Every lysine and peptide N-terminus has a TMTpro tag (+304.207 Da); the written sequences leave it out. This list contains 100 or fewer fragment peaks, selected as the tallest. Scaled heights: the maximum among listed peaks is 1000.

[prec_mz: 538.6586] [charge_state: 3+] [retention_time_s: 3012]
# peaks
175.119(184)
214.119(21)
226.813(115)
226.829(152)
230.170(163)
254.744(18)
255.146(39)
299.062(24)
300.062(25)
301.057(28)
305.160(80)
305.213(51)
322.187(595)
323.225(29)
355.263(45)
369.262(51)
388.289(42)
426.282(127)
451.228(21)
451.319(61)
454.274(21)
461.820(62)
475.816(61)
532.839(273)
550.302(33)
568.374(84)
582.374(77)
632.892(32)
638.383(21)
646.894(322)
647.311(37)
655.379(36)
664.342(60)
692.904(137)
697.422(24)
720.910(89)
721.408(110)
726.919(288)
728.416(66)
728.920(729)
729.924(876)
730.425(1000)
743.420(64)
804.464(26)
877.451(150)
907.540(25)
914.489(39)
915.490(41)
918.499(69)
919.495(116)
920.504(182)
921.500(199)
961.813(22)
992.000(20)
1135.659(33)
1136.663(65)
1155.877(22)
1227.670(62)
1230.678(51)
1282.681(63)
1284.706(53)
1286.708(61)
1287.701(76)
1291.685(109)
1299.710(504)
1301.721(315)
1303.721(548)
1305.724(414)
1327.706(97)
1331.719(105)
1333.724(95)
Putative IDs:
* KNVNVEFR, high, 99%
Formula: C60[13C]14H122N16[15N]4O19
Matched intensity: 22%
Cleavage: one end was not made by the enzyme
Order not fixed by the main ion series: none
Peaks accounted for:
y1 175.119
y2-NH3 305.160
tag ion 305.213
y2 322.187
b1++ 369.262
b2++ 426.282
y3 451.228
b3++ 475.816
b4++ 532.839
y4 550.302
b5++ 582.374
b6-NH3++ 638.383
b6++ 646.894
y5-NH3 647.311
y5 664.342
y7 877.451

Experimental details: Cleavage enzyme: trypsin. MS/MS acquired on Orbitrap Fusion Lumos.